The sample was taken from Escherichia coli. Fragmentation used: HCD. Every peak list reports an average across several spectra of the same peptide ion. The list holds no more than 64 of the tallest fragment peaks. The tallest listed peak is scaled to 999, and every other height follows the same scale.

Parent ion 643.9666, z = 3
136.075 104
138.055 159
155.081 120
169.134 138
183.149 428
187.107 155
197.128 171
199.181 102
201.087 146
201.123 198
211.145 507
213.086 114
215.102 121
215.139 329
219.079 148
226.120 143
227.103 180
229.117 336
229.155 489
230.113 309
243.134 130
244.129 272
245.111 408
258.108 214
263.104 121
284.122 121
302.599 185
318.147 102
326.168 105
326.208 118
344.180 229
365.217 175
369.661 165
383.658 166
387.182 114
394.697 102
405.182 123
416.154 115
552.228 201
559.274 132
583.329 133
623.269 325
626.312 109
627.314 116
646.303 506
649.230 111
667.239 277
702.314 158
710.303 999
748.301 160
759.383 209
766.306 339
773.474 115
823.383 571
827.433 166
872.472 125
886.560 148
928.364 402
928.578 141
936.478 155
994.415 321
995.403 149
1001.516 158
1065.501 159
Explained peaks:
623.269: y5
710.303: y6 +S
823.383: y7 +I
936.478: y8 +L
1065.501: y9 +E
219.079: b2 +AM[Oxidation]
405.182: b4 +SV
667.239: b6 +M[Oxidation]D
766.306: b7 +V
994.415: b9 +VE
387.182: y3-H2O
559.274: y5-CH4SO
646.303: y6-CH4SO
759.383: y7-CH4SO
872.472: y8-CH4SO
1001.516: y9-CH4SO
155.081: b2-CH4SO
649.230: b6-H2O
702.314: b7-CH4SO
748.301: b7-H2O
995.403: b9+i
Peptide candidates:
- AM[Oxidation]SVM[Oxidation]DVVELISAM[Oxidation]EEK, very high, 99%
Modifications: oxidation on M2, oxidation on M5 and oxidation on M14
Calculated mass: 1928.8781 Da
Matched intensity: 39%
Bonds covered: 9 of 16
From protein: Large ribosomal subunit protein bL12 (rplL, P0A7K2)